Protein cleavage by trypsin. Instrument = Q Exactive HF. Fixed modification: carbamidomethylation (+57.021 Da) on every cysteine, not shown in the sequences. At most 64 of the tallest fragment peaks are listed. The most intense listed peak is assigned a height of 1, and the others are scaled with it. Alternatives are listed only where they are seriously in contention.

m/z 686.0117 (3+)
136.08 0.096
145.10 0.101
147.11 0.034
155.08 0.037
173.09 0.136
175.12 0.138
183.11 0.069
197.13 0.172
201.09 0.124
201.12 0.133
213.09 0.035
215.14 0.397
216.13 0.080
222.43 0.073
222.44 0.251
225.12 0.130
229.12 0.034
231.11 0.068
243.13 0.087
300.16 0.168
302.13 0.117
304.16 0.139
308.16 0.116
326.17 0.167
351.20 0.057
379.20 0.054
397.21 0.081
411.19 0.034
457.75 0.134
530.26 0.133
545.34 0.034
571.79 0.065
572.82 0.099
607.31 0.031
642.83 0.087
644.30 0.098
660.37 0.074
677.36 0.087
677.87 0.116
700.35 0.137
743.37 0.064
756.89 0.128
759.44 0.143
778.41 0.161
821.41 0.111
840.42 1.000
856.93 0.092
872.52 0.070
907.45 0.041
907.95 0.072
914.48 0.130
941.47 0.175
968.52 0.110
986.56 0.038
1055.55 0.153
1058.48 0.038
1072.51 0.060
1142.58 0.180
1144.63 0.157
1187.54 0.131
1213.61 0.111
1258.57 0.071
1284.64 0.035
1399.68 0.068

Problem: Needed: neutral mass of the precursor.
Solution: Neutral mass = 3 × (m/z − 1.00728) = 2055.013 Da.

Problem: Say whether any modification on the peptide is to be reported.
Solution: Modifications to report: none.

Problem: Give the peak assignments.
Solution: 145.10 int TA-CO | 155.08 int TA-H2O | 173.09 int TA | 175.12 y1 | 197.13 int PV | 201.09 int AE | 201.12 int LD-CO | 215.14 a2 | 216.13 int SK | 225.12 b2-H2O | 229.12 int LD | 243.13 b2 | 302.13 int TAE | 304.16 y2 | 326.17 b3-H2O | 397.21 b4-H2O | 530.26 y4 | 571.79 y10 2+ | 607.31 y11 2+ | 642.83 y12 2+ | 644.30 y5 | 700.35 y13 2+ | 743.37 y6 | 756.89 y14 2+ | 821.41 y15 2+ | 840.42 y7 | 856.93 y16 2+ | 907.45 y17 2+ | 907.95 y17 2+ 13C | 968.52 y8 | 1055.55 y9 | 1142.58 y10 | 1213.61 y11 | 1284.64 y12 | 1399.68 y13

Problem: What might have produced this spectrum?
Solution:
#1 ELTAELDAASSKPVNPEER (prob. 99%)
Further peaks fit a co-eluting peptide: IADMYTSLQSSR, charge 2, m/z 686.33; its peaks: 300.16 b3 | 677.36 y6 | 778.41 y7 | 941.47 y8 | 1072.51 y9 | 1187.54 y10 | 1258.57 y11